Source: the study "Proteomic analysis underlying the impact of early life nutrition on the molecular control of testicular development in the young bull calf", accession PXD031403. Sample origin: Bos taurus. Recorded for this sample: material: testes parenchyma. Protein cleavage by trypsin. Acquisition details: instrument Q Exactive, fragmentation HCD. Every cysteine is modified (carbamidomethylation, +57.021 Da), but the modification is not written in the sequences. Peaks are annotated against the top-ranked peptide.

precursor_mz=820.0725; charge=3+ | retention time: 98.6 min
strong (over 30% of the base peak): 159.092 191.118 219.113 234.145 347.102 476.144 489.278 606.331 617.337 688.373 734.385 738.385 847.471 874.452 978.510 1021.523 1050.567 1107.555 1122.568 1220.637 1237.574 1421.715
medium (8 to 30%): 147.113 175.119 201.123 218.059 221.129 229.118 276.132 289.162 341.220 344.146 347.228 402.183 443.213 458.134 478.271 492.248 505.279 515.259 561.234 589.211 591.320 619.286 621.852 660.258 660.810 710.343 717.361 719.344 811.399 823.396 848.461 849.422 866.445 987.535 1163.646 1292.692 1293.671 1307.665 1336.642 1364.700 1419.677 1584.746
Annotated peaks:
- y(1) +R, 175.12
- y(2) +N, 289.16
- y(4) +SI, 489.28
- y(5) +Q, 617.34
- y(6) +A, 688.37
- y(7) +W, 874.45
- y(8) +F, 1021.52
- y(9) +T, 1122.57
- b(2) +VE, 229.12
- b(3) +D, 344.15
- b(4) +V, 443.21
- b(8), 823.40
- b(12), 1237.57
- b(12)^2, 619.29
- b(13) +V, 1336.64
- b(14)^2 +T, 719.34
- b(15) +F, 1584.75
- b(14)-H2O, 1419.68
- b(14)-H2O^2, 710.34
- a(2), 201.12
- immonium W, 159.09
Best match: VEDVVGSHVEDAVTFWAQSINR
How sure: confident, 99%
Mods: none; Molecular formula: C108H164N30O36; Theoretical neutral mass: 2457.1925 Da; Intensity explained: 33%; Bond coverage: 13 of 21; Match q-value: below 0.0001; Taxon: Bos taurus; Order not shown by the fragments: V1-E2, V5-H8, V9-A12, S19-I20